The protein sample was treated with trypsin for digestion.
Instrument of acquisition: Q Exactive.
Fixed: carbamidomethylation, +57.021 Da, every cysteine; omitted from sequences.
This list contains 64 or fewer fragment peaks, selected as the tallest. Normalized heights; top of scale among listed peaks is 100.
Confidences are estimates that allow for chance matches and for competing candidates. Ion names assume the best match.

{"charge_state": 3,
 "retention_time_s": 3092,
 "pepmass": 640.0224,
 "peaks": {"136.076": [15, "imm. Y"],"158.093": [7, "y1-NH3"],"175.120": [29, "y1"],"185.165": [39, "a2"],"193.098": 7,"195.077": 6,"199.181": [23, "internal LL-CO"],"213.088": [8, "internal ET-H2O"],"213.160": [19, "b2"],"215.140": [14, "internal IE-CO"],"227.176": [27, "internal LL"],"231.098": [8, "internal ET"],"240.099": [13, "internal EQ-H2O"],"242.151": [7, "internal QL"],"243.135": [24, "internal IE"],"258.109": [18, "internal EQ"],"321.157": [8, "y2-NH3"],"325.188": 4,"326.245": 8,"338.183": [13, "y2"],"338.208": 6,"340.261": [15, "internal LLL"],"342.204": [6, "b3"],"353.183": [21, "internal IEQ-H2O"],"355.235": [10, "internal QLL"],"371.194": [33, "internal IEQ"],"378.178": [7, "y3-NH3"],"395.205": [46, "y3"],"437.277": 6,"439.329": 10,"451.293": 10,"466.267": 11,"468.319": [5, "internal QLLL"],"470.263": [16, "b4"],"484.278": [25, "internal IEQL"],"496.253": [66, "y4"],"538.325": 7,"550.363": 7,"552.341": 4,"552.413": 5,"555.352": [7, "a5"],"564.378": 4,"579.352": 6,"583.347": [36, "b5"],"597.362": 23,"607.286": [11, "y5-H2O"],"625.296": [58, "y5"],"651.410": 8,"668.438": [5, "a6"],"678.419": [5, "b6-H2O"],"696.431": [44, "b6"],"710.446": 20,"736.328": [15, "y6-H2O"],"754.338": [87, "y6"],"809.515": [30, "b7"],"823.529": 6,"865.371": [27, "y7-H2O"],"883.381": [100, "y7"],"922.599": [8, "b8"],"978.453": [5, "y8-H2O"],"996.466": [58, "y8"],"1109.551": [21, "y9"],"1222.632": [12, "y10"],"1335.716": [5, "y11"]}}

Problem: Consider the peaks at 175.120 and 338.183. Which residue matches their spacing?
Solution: Peak-to-peak difference 163.063; matches tyrosine (Y), residue mass 163.063.

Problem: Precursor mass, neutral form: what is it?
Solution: That works out to 1917.045 Da: (m/z − 1.00728) × 3.

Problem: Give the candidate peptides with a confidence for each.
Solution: VIEQLLLLLEEETGYR
Reliability: 99%
Also possible: n/a